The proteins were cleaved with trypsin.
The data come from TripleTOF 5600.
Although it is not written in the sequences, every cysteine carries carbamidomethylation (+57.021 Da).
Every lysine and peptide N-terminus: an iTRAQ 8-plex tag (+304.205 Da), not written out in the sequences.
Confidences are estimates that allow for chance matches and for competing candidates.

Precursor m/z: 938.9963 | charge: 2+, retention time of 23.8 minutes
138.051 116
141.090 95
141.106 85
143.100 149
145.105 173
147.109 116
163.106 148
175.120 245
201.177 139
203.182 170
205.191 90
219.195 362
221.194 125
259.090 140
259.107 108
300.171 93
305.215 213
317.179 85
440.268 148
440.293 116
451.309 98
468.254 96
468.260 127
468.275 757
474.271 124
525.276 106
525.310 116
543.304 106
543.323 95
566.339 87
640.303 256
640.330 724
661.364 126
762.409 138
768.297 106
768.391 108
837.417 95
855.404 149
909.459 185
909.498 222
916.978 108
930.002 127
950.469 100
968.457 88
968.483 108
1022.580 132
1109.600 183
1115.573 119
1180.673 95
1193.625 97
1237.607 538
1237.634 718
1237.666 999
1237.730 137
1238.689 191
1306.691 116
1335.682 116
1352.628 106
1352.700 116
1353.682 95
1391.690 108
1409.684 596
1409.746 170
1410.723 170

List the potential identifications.
YGN[Deamidated]GASIFTTSGVAAR
Probability: 0.99

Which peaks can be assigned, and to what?
175.120 → y1
661.364 → y7
762.409 → y8
1022.580 → y10
1109.600 → y11
1237.666 → y13
1352.700 → y14
1409.684 → y15
468.275 → b1
640.330 → b3
768.391 → b5
855.404 → b6
968.483 → b7
1115.573 → b8
300.171 → y3-NH3
1391.690 → y15-H2O
837.417 → b6-H2O
930.002 → parent-H2O^2
305.215 → tag ion